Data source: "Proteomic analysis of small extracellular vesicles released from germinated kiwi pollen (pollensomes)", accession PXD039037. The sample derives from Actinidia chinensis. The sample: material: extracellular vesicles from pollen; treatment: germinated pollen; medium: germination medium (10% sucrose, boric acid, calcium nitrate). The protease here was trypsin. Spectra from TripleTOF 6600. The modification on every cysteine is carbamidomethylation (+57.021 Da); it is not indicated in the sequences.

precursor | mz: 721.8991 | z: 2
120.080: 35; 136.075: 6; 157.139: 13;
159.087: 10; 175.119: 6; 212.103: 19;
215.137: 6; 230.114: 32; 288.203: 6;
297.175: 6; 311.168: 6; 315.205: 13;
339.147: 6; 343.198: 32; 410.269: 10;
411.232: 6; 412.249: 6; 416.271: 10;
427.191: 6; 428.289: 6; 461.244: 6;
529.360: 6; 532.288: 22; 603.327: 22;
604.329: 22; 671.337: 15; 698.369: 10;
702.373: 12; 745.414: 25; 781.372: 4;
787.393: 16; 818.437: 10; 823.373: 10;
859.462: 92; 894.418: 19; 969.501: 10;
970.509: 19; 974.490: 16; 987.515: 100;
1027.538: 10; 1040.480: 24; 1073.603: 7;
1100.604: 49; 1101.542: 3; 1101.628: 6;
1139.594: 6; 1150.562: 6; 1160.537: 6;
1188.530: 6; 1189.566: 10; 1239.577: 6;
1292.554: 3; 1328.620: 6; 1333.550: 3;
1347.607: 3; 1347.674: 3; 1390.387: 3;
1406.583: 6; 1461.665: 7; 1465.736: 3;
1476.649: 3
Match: GTALIQNSEIQIR - tentative; or GTALIQNSEIQLR - tentative
The I/L forms fit the peaks equally well.
Precursor neutral mass: 1441.784 Da
Interpreted peaks (best match): 175.119 [y_1], 288.203 [y_2], 745.414 [y_6], 859.462 [y_7], 987.515 [y_8], 1100.604 [y_9], 230.114 [b_3], 343.198 [b_4], 698.369 [b_7], 1027.538 [b_10], 969.501 [y_8-H2O], 970.509 [y_8-NH3], 212.103 [b_3-H2O]